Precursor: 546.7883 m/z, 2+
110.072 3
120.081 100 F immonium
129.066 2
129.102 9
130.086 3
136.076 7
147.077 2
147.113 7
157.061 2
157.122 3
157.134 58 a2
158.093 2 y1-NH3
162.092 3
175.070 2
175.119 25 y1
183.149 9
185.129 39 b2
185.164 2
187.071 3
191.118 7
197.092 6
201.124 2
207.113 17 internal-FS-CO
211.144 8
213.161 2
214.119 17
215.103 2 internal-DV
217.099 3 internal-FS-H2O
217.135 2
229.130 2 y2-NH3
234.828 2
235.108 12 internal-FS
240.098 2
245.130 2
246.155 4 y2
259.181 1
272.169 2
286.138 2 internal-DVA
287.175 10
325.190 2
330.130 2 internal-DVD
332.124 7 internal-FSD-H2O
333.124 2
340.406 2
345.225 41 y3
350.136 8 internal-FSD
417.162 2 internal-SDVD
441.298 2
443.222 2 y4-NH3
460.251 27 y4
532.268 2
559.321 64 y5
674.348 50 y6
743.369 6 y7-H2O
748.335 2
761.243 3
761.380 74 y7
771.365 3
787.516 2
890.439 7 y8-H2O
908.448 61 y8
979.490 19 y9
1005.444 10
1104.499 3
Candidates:
1. LAFSDVDVAR 99%
PTMs: none; Chemical formula: C48H77N13O16; Calculated mass: 1091.5611 Da; Mass error: +0.8 ppm; Matched intensity: 81%; Backbone bonds with an ion: 9 of 9; Organism: Homo sapiens; Neutral mass: 1091.562 Da; Order not shown by the fragments: none

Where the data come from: Derived from Homo sapiens. MS/MS fragmentation: HCD.